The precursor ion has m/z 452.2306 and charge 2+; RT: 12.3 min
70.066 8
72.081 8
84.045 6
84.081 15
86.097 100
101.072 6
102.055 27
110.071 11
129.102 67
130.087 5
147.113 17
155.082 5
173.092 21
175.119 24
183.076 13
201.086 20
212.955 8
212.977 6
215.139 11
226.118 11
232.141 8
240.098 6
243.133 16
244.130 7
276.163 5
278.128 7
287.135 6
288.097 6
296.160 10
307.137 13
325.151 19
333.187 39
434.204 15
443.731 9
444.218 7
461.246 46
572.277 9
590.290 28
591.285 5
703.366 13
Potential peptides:
* EALEQGTR [0.99]
Formula: C36H62N12O15; Intensity explained: 61%; Backbone bonds with an ion: 6 of 7; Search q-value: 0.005; Order taken from the database: E1-A2
Peak annotations: 175.119 y1; 276.163 y2; 333.187 y3; 461.246 y4; 590.290 y5; 703.366 y6; 201.086 b2; 444.218 y4-NH3; 572.277 y5-H2O; 287.135 y5-NH3++; 183.076 b2-H2O; 296.160 b3-H2O; 102.055 a1; 173.092 a2; 215.139 internal-LE-CO; 243.133 internal-LE; 84.045 Imm-E-H2O; 86.097 Imm-L/I; 101.072 Imm-Q

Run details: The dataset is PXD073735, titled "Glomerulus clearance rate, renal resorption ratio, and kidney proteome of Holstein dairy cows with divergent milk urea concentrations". organism=Bos taurus. Sample conditions: strain: German Holstein; material: kidney cortex and medulla; medium: total mixed ration, 15% crude protein. The proteins were cleaved with trypsin. Instrument | Q Exactive HF.